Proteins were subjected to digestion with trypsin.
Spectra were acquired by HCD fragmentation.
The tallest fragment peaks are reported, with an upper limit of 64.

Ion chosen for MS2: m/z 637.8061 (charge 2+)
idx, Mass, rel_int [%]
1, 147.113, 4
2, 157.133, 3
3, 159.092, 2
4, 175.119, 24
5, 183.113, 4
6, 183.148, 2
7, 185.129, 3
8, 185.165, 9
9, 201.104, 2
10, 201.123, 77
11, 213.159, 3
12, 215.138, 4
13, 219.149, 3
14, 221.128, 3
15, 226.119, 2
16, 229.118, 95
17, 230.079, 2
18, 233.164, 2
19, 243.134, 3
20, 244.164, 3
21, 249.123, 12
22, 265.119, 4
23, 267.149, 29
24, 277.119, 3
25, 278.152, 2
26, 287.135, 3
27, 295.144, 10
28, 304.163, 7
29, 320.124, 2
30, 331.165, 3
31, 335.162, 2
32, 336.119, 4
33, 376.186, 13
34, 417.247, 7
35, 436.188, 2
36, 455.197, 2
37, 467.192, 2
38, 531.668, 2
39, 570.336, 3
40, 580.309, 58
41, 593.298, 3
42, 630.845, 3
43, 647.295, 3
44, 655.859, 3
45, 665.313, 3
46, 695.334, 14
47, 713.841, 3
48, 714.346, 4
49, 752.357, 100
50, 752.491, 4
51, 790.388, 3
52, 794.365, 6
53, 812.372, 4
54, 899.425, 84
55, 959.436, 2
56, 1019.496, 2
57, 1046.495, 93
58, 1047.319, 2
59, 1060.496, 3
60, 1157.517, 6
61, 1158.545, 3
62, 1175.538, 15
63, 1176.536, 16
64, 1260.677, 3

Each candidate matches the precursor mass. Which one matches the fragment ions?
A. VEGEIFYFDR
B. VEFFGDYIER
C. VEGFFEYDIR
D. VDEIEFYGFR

Answer B: VEFFGDYIER.

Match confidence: 99%
Fragment annotation:
752.357  y6
229.118  b2
1046.495  y8
899.425  y7
201.123  a2
580.309  y4
267.149  int. FF-CO
175.119  y1
1176.536  y9 13C
1175.538  y9
695.334  y5
376.186  b3
249.123  int. EF-CO
295.144  int. FF
304.163  y2
417.247  y3
1157.517  y9-H2O
336.119  int. GDY
215.138  int. IE-CO
287.135  y2-NH3
277.119  int. EF
243.134  int. IE
320.124  int. FGD
467.192  int. FFGD